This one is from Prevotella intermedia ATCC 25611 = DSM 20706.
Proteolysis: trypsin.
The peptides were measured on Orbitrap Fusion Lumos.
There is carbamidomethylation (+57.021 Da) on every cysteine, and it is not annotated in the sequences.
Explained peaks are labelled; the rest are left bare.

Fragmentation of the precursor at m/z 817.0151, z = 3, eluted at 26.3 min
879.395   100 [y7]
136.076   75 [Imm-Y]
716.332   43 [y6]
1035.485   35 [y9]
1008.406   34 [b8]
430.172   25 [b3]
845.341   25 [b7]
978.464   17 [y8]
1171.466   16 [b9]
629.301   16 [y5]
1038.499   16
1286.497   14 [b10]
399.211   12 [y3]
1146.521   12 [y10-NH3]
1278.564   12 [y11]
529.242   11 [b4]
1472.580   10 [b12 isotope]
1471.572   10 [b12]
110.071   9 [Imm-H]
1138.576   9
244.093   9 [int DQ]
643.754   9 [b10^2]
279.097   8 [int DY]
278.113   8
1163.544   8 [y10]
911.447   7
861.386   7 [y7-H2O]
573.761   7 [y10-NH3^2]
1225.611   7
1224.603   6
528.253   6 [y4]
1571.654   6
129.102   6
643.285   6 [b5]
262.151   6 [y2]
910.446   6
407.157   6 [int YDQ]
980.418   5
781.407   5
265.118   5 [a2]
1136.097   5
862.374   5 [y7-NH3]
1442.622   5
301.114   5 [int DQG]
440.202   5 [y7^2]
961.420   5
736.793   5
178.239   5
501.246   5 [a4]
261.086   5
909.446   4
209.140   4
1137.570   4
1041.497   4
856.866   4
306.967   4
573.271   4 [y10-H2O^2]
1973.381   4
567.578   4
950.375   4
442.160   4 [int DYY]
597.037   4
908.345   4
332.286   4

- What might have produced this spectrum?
  YEHVNSDYYDQGVYSTEHSR
Conf.: 99%